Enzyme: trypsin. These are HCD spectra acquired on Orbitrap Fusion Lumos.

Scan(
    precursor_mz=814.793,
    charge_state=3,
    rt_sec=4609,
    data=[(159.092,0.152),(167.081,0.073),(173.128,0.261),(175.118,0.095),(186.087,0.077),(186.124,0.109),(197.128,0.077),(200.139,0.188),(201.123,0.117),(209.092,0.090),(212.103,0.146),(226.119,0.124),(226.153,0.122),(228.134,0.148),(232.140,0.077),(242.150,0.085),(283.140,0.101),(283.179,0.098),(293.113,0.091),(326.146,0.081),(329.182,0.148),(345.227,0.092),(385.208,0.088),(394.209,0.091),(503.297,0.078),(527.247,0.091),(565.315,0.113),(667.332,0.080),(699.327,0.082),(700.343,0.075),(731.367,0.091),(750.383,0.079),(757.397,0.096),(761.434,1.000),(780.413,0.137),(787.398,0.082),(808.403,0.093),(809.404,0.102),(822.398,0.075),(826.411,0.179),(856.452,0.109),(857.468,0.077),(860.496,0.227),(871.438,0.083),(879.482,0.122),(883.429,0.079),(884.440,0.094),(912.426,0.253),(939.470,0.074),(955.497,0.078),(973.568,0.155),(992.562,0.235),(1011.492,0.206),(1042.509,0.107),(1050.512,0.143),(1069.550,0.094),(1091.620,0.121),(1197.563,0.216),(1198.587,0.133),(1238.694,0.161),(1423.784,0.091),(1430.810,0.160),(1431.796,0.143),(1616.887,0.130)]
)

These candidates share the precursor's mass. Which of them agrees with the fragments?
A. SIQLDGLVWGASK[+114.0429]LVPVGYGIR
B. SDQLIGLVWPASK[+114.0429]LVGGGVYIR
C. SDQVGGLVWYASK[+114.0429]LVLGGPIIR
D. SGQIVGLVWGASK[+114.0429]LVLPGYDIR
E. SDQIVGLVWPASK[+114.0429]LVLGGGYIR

Answer A: SIQLDGLVWGASK[+114.0429]LVPVGYGIR. Tally of matched b and y ions: 11 for A, 3 for B, 1 for C, 1 for D and 2 for E.

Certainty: 90%
Explained peaks: 761.434 -> y7, 173.128 -> a2, 860.496 -> y8, 1430.810 -> y13, 973.568 -> y9, 159.092 -> immonium W, 329.182 -> b3, 1616.887 -> y14, 201.123 -> b2, 565.315 -> y5, 175.118 -> y1, 1069.550 -> b10, 345.227 -> y3, 385.208 -> internal DGLV